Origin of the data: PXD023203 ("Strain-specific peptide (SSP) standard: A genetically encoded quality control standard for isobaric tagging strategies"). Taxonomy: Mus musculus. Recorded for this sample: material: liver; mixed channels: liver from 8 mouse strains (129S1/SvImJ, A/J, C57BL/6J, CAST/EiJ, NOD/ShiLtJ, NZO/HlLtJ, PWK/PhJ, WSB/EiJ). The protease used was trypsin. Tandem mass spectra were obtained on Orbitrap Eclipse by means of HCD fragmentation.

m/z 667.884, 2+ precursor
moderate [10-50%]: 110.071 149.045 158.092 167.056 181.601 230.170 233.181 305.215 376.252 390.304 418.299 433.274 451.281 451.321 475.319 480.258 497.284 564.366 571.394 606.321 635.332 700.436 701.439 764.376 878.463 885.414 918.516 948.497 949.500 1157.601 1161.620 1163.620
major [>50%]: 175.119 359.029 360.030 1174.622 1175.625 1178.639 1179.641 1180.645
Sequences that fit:
#1 (+304.21)-QSDELALVR [0.99]
Mods: a TMTpro tag on the N-terminus
Monoisotopic mass: 1333.7526 Da
Explained intensity: 20%
Cleavages seen: 5 of 8
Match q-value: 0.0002
Organism: Mus musculus
Order not fixed by the main ion series: S2-D3, L5-A6, L7-V8
Fragment matches: y1-NH3 at 158.09, y1 at 175.12, intact tag at 305.22, b1 at 433.27, y5 at 571.39, b3 at 635.33, y6 at 700.44, b4 at 764.38, b6 at 948.50